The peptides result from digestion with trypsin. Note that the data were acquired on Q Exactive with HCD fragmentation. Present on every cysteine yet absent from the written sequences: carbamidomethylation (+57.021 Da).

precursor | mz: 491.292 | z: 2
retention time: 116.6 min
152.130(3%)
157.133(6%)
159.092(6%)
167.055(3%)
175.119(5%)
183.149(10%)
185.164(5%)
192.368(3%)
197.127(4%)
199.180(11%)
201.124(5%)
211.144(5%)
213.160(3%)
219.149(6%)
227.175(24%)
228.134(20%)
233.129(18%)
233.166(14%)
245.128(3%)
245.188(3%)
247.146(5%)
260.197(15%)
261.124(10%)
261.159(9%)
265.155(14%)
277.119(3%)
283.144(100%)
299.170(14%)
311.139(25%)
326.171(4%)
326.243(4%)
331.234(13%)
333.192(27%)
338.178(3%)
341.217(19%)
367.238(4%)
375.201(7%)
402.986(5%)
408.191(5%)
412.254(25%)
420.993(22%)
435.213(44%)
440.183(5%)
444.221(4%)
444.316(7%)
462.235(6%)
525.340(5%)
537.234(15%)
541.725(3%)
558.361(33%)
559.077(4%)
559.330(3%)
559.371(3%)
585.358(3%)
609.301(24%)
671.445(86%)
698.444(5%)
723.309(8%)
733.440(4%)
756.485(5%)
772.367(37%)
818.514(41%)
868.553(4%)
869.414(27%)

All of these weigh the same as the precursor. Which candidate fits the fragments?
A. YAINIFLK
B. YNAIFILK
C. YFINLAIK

The answer is C. Matching b and y ions: 3 for A, 4 for B and 7 for C.

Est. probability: 0.99
Peak annotations: [(260.197, "y2"), (331.234, "y3"), (444.316, "y4"), (558.361, "y5"), (671.445, "y6"), (818.514, "y7"), (311.139, "b2"), (283.144, "a2"), (299.170, "int NLA"), (341.217, "int INL"), (375.201, "int FIN"), (412.254, "int INLA")]
Likely interfering peptide: LPYFEWK [z=2] - b2 211.144, y2 333.192, y3 462.235, y4 609.301, y5 772.367, y6 869.414